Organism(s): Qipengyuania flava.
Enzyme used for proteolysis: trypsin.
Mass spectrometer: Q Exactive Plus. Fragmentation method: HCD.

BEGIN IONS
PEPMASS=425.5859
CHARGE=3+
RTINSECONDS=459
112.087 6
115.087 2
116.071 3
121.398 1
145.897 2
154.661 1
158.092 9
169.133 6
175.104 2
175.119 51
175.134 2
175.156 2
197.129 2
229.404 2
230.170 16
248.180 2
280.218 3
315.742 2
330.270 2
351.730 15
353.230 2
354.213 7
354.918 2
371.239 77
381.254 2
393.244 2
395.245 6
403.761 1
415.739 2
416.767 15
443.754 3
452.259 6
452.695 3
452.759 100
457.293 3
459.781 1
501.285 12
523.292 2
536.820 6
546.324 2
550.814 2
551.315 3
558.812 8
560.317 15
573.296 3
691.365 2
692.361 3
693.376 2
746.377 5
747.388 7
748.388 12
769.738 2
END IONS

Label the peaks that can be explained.
y1 +R (175.119), y3 +PV (371.239), y5 +SD (573.296), b2++ +[+229.1629]-K[+229.1629]D (351.730), b3++ +S (395.245), b4++ +D (452.759), b5++ +P (501.285), b6++ +V (550.814), y1-NH3 (158.092), y3-H2O (353.230), y3-NH3 (354.213), b4-H2O++ (443.754), internal-PV-CO (169.133), internal-PV (197.129), Imm-R-NH3 (112.087), tag ion (230.170), b6++ M+1 (551.315)

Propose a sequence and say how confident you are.
[+229.1629]-K[+229.1629]DSDPVR (confidence 0.98)